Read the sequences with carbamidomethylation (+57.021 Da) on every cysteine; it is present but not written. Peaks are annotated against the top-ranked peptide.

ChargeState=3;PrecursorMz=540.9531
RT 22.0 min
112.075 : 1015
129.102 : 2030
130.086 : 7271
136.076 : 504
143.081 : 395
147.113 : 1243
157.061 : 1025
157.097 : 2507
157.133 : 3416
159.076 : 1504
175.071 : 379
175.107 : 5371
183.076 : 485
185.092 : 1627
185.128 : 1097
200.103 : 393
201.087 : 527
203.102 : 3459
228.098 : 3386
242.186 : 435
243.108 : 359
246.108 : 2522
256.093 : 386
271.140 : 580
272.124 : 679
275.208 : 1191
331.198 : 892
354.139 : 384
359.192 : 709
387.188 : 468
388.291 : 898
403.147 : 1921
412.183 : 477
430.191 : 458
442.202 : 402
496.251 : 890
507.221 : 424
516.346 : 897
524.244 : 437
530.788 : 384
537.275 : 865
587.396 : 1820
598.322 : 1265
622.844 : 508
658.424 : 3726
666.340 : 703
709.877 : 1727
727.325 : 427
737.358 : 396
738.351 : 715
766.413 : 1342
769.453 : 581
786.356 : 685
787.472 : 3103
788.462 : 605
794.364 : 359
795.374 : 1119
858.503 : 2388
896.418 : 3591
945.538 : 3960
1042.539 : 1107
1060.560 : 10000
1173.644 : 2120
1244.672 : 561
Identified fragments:
147.113	y1 +K
275.208	y2 +K
388.291	y3 +L
516.346	y4 +Q
658.424	y6 +AA
787.472	y7 +E
858.503	y8 +A
945.538	y9 +S
1060.560	y10 +N[Deamidated]
530.788	y10++
1173.644	y11 +I
1244.672	y12 +A
622.844	y12++
709.877	y14++ +SS
203.102	b2 +TT
129.102	y1-H2O
130.086	y1-NH3
769.453	y7-H2O
185.092	b2-H2O
272.124	b3-H2O
430.191	b5-H2O
175.107	a2
143.081	internal-AA
157.061	internal-SS-H2O
157.133	internal-AI-CO
159.076	internal-SA
175.071	internal-SS
183.076	internal-AE-H2O
185.128	internal-AI
200.103	internal-AQ
201.087	internal-AE
228.098	internal-SSA-H2O
242.186	internal-LK
246.108	internal-SSA
271.140	internal-AAQ
359.192	internal-SSAI
387.188	internal-SAIN[Deamidated]
403.147	internal-N[Deamidated]SAE
Best match: TTSSAIN[Deamidated]SAEAAQLKK - 99%
Formula: C67H117N19O27
Calculated monoisotopic mass: 1619.8366 Da
Explained intensity: 76%
Species: Sordaria macrospora
Order not fixed by the main ion series: none

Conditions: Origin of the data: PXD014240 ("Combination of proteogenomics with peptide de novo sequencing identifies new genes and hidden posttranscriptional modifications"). Biological source: Sordaria macrospora. Recorded for this sample: strain: R19027 (wild type); genotype: wild type; genome: PRJNA391581; material: mycelium; time: 7 days; medium: BMM liquid medium; method: trypsin digestion, pH 8. Digest: trypsin.